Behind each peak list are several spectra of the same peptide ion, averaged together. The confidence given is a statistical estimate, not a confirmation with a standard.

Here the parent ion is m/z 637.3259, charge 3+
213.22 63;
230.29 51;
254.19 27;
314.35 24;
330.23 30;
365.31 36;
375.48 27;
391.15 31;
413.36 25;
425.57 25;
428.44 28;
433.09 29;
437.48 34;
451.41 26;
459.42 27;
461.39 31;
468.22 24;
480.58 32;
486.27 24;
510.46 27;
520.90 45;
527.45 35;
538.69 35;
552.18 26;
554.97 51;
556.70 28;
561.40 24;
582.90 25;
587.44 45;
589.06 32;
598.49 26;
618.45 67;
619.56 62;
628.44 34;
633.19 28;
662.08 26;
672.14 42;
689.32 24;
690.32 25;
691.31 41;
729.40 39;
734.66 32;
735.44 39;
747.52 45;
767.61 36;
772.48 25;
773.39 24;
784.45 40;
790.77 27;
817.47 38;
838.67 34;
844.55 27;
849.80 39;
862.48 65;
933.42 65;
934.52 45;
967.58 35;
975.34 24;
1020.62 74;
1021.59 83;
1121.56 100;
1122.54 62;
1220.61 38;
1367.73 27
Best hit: VLTQTM(ox)VTSADEGGL(+6)HTK
Certainty: high
Also possible: n/a
Modifications: oxidation on M6 and a heavy SILAC label on L15; Formula: C73[13C]6H134N22O30S; Monoisotopic mass: 1908.9558 Da; Backbone bonds with an ion: 11 of 17; Protein match: Type II NADH:quinone oxidoreductase (ndh, P00393); Location: 243-260; Order taken from the database: V1-L2, Q4-T5, G14-K18
Fragment annotation: 561.40 (y5), 618.45 (y6), 747.52 (y7), 862.48 (y8), 933.42 (y9), 1020.62 (y10), 1121.56 (y11), 1220.61 (y12), 1367.73 (y13), 849.80 (y16²⁺), 213.22 (b2), 314.35 (b3), 690.32 (b6), 486.27 (y4-H2O), 844.55 (y8-H2O), 772.48 (b7-NH3), 934.52 (y9 M+1), 1122.54 (y11 M+1)

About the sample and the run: The sample analysed here came from Escherichia coli. Note that fragmentation was by HCD. Fragments were measured at unit resolution, so match them within 0.5 m/z.